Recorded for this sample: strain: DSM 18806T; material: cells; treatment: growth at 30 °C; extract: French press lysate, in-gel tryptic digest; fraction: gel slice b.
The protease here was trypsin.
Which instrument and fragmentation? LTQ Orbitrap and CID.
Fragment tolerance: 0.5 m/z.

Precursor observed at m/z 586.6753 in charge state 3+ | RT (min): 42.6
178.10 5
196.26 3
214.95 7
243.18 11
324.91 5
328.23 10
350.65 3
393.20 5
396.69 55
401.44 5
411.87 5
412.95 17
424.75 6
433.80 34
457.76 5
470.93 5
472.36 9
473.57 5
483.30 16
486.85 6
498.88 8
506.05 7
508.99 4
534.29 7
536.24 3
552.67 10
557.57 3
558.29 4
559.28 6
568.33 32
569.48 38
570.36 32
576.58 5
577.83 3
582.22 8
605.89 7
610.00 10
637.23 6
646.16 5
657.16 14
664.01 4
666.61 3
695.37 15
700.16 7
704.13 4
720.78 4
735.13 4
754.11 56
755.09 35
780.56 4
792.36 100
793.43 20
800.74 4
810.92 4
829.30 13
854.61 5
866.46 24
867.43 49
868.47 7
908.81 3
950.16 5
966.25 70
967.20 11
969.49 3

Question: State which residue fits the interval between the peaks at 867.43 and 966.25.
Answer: The gap is 98.82, which matches valine (V), residue mass 99.07.

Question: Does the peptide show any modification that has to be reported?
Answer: No reportable modification.

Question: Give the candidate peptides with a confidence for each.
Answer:
  HIFAIGDIVPGVALAHK	98%

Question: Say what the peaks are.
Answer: {"y8^2": 396.69, "b5": 582.22, "b12^2": 610.00, "y7": 695.37, "b7 or y15^2": 754.11, "y8": 792.36, "y8 13C": 793.43, "y16^2": 810.92, "b8": 867.43, "b8 13C": 868.47, "b9": 966.25, "b9 13C": 967.20}